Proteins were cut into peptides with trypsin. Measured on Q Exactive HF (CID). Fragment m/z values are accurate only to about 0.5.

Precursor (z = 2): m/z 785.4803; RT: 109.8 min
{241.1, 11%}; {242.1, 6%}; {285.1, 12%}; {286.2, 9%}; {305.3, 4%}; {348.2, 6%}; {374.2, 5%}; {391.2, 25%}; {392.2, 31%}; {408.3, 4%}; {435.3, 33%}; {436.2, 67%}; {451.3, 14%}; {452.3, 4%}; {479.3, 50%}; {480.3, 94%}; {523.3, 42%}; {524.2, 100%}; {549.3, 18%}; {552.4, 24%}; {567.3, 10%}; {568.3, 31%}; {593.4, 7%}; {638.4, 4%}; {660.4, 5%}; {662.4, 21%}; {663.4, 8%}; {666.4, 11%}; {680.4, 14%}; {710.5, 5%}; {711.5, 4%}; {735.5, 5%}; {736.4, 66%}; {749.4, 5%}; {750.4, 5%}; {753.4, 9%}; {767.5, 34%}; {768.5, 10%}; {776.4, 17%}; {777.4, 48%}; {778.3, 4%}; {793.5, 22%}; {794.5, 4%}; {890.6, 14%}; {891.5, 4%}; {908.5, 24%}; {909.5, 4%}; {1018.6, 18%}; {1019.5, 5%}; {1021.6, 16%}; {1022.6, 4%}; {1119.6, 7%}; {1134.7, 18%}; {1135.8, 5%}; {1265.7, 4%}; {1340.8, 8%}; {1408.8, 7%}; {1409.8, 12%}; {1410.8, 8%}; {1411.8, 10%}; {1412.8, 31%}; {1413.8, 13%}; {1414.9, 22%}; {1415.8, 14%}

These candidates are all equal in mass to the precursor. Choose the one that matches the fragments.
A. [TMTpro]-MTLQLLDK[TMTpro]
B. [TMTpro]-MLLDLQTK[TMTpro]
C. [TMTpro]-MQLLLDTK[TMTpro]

Candidate B: [TMTpro]-MLLDLQTK[TMTpro]. The matched b and y ions number 7 for A, 15 for B and 8 for C.

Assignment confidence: confident, 99%
Fragment ions: b1 at 436.2; b4 at 777.4; y7^2 at 568.3; y5 at 908.5; y2 at 552.4; y4 at 793.5; b3 at 662.4; b6 at 1018.6; b2 at 549.3; y7 at 1134.7; prec-18^2 at 776.4; y6 at 1021.6; y1 at 451.3; b5 at 890.6; y3 at 680.4; b7 at 1119.6; a4 at 749.4; y7+i at 1135.8; b6+i at 1019.5; y1+i at 452.3; y4+i at 794.5; y5+i at 909.5; b4+i at 778.3; a1 at 408.3; y6+i at 1022.6